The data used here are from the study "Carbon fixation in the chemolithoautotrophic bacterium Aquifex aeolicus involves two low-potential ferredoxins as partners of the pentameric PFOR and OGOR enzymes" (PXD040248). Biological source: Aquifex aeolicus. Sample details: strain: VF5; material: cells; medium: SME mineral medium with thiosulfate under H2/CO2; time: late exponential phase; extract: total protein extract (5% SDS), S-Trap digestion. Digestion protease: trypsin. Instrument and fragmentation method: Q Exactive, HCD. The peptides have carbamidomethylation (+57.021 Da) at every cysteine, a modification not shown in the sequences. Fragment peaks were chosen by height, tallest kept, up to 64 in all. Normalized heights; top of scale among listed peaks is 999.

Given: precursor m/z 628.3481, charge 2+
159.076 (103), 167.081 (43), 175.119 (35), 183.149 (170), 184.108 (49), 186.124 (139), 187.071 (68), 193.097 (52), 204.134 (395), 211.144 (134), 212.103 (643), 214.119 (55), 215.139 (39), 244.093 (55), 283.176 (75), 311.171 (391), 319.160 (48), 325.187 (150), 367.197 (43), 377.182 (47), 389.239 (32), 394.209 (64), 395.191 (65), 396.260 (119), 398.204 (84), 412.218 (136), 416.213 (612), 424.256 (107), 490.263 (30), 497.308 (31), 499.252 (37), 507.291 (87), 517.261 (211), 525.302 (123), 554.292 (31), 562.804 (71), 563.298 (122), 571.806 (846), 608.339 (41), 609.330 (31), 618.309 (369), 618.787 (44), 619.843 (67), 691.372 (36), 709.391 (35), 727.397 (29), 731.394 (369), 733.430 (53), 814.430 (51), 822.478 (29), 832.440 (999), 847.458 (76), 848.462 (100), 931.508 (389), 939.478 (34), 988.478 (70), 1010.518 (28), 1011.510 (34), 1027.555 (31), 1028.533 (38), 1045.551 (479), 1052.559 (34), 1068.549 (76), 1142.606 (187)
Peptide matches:
1. IPNVTLTTPDGK: 0.99
Formula: C55H94N14O19
Calculated monoisotopic mass: 1254.6820 Da
Error: -0.3 ppm
Matched intensity: 84%
Cleavages seen: 10 of 11
Observed mass: 1254.682 Da
Order taken from the database: G11-K12
Annotated peaks: 204.134 [y2], 319.160 [y3], 416.213 [y4], 517.261 [y5], 618.309 [y6], 731.394 [y7], 832.440 [y8], 931.508 [y9], 1045.551 [y10], 1142.606 [y11], 571.806 [y11²⁺], 211.144 [b2], 325.187 [b3], 424.256 [b4], 525.302 [b5], 1052.559 [b10], 186.124 [y2-H2O], 398.204 [y4-H2O], 499.252 [y5-H2O], 814.430 [y8-H2O], 1028.533 [y10-NH3], 562.804 [y11-H2O²⁺], 563.298 [y11-NH3²⁺], 507.291 [b5-H2O], 822.478 [b8-H2O], 183.149 [a2], 396.260 [a4], 497.308 [a5], 184.108 [int. PN-CO], 212.103 [int. PN], 214.119 [int. NV], 215.139 [int. TL], 311.171 [int. PNV], 412.218 [int. PNVT]